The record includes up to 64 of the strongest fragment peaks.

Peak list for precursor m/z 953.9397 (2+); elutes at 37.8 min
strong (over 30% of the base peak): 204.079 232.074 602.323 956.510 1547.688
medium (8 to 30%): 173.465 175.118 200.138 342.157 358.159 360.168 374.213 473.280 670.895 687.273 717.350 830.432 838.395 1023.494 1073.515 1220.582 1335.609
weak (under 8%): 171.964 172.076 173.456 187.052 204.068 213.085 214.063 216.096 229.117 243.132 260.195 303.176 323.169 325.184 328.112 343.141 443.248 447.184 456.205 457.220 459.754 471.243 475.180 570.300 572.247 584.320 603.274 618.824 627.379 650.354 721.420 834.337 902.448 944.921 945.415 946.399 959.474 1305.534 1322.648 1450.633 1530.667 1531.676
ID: C[Carbamidomethyl]AKPDDFNELDEVAQR
Certainty: confident
PTMs: carbamidomethylation on C1 | Calculated monoisotopic mass: 1905.8527 Da | Share of listed intensity explained: 75% | Backbone bonds with an ion: 14 of 15 | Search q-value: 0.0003
Assignments: 175.12 y(1), 200.14 internal AK, 204.08 a(2), 213.09 internal PD, 214.06 b(2)-H2O, 229.12 internal LD, 232.07 b(2), 243.13 internal EL, 303.18 y(2), 328.11 internal PDD, 342.16 b(3)-H2O, 343.14 b(3)-NH3, 358.16 internal ELD, 360.17 b(3), 374.21 y(3), 456.21 internal KPDD, 457.22 b(4), 473.28 y(4), 475.18 internal PDDF, 572.25 b(5), 602.32 y(5), 687.27 b(6), 717.35 y(6), 830.43 y(7), 834.34 b(7), 838.40 y(14)²⁺, 944.92 precursor-H2O²⁺, 945.42 precursor-NH3²⁺, 959.47 y(8), 1073.52 y(9), 1220.58 y(10), 1305.53 b(11), 1335.61 y(11), 1450.63 y(12), 1530.67 y(13)-NH3, 1531.68 y(13)-NH3+i, 1547.69 y(13)

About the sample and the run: Sample conditions: organism: mouse gut microbiome with Escherichia coli spike-in; material: feces peptides spiked with E. coli peptides; treatment: 13C-labeled E. coli peptide spike-in; dose: 50 atom% 13C. Enzyme used for proteolysis: trypsin. Instrument: Orbitrap Fusion, HCD.